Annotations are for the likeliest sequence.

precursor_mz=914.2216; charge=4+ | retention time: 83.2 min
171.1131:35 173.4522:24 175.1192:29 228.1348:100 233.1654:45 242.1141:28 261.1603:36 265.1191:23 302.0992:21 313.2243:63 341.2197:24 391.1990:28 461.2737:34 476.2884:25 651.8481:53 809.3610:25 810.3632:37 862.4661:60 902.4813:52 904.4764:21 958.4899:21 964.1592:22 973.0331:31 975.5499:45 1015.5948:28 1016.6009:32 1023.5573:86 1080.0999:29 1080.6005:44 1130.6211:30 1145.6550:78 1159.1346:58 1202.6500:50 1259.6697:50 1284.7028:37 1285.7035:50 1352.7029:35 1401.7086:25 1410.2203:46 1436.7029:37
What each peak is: [(461.2737, "y4"), (862.4661, "y8"), (975.5499, "y9"), (1145.6550, "y11"), (171.1131, "b2"), (228.1348, "b3"), (341.2197, "b4"), (1401.7086, "y27-H2O^2"), (313.2243, "a4")]
Putative peptide: GIGIYTSAANGENSGTITM[+15.9949]QNKNAVGILGSK[+14.0157]DSNLK
Certainty: 30%
Alternatives: GIGIYTSAANGENSGTITM[+15.9949]QNKNAVGILGSKD[+14.0157]SNLK, 5%
Observed mass: 3652.857 Da

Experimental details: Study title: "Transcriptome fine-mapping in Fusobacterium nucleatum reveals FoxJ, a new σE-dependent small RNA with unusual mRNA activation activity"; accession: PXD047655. This one is from Fusobacterium nucleatum subsp. nucleatum ATCC 23726. Recorded for this sample: strain: ATCC 23726; material: cells; genome: NZ_CP028109.1. Cleaved with trypsin. Spectra were acquired by HCD fragmentation; the instrument was Orbitrap Fusion.